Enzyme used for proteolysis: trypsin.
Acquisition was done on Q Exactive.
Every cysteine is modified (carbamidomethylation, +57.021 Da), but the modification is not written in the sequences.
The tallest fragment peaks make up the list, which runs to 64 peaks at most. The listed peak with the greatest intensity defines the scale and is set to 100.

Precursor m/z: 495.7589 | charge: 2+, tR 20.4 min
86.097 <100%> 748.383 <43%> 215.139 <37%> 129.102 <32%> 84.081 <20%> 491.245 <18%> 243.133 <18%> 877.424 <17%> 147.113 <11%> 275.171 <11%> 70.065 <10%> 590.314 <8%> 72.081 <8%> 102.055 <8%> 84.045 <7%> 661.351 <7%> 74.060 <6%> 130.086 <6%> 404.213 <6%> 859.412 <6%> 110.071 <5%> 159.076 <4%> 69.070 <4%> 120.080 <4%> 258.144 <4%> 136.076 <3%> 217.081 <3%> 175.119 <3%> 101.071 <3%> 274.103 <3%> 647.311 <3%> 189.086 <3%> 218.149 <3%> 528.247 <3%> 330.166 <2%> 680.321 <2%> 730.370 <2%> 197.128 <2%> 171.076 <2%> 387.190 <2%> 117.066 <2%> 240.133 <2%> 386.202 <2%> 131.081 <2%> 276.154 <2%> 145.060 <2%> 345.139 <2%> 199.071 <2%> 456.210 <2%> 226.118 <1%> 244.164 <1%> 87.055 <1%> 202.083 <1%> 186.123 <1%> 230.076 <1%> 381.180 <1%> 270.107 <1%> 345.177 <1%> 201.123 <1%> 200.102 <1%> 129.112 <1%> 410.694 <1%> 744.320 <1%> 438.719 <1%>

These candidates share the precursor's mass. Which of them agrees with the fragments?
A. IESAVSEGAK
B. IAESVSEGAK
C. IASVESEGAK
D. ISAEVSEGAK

IESAVSEGAK, choice A.

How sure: confident, 99%
Matched peaks: {"72.081": "immonium V", "84.045": "immonium E-H2O", "84.081": "immonium K-NH3", "86.097": "immonium L/I", "102.055": "immonium E", "129.102": "y1-H2O", "130.086": "y1-NH3", "131.081": "internal SA-CO", "147.113": "y1", "159.076": "internal SA", "189.086": "internal ES-CO", "199.071": "internal ES-H2O", "201.123": "y2-NH3", "215.139": "a2", "217.081": "internal ES", "218.149": "y2", "243.133": "b2", "258.144": "y3-NH3", "274.103": "internal SEG", "275.171": "y3", "330.166": "b3", "345.139": "internal SEGA", "345.177": "internal SAVS", "386.202": "y4-H2O", "387.190": "y4-NH3", "404.213": "y4", "491.245": "y5", "590.314": "y6", "661.351": "y7", "730.370": "y8-H2O", "748.383": "y8", "859.412": "y9-H2O", "877.424": "y9"}